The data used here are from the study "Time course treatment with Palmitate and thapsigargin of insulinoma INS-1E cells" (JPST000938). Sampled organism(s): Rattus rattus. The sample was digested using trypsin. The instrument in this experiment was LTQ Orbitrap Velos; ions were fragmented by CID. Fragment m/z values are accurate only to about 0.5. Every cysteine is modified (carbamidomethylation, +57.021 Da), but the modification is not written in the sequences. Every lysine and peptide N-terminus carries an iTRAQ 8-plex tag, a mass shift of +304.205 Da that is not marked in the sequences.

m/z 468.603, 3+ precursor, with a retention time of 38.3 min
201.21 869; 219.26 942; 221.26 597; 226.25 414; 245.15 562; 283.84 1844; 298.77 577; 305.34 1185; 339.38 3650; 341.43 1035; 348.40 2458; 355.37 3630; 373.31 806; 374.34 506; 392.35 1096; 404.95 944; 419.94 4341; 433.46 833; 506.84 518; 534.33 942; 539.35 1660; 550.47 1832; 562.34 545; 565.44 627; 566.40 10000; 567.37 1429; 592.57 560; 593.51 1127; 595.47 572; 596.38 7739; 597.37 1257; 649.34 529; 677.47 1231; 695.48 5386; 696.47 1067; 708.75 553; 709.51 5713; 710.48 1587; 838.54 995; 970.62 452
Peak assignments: 226.25 [y1 2+ +K] | 566.40 [y2 +D] | 283.84 [y2 2+] | 695.48 [y3 +E] | 348.40 [y3 2+] | 404.95 [y4 2+ +I] | 433.46 [y5 2+ +G] | 506.84 [y6 2+ +F] | 392.35 [b1 +S] | 539.35 [b2 +F] | 596.38 [b3 +G] | 298.77 [b3 2+] | 709.51 [b4 +I] | 355.37 [b4 2+] | 838.54 [b5 +E] | 419.94 [b5 2+] | 677.47 [y3-H2O] | 567.37 [y2 isotope] | 597.37 [b3 isotope] | 696.47 [y3 isotope] | 710.48 [b4 isotope]
Match: SFGIEDK (99%)
Calculated mass: 1402.7918 Da; Protein match: DNA repair protein RAD50 (Rad50, Q9JIL8); Residues: 14-20; Observed mass: 1402.787 Da